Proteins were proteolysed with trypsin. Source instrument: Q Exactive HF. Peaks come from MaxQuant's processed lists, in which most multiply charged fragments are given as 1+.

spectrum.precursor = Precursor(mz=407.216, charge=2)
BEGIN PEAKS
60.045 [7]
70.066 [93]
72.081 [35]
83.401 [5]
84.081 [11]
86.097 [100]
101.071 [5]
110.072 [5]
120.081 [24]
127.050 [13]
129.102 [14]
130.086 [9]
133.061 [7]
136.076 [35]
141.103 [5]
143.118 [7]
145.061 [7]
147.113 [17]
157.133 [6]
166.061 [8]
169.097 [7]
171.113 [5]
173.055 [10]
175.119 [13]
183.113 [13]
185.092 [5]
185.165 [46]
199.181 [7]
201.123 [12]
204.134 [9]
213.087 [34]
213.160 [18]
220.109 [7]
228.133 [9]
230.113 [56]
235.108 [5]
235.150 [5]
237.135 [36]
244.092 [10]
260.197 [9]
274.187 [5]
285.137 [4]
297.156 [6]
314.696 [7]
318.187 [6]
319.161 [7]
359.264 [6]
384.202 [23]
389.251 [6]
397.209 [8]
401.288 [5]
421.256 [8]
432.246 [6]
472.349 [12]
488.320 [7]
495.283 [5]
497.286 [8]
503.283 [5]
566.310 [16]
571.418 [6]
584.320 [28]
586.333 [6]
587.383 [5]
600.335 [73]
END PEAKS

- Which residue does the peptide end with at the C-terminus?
  It is asparagine (N).

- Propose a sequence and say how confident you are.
  VHFLSPN
Assignment confidence: high, 95%

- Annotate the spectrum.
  {"86.097": "L/I immonium", "70.066": "P immonium", "230.113": "y2", "237.135": "b2", "72.081": "V immonium", "213.087": "y2-17", "584.320": "b5", "120.081": "F immonium", "384.202": "b3", "566.310": "b5-18", "183.113": "internal-LS-18", "201.123": "internal-LS", "497.286": "b4", "60.045": "S immonium", "133.061": "y1", "110.072": "H immonium", "185.092": "internal-SP", "285.137": "internal-HF"}

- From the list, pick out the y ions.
  y1 and y2.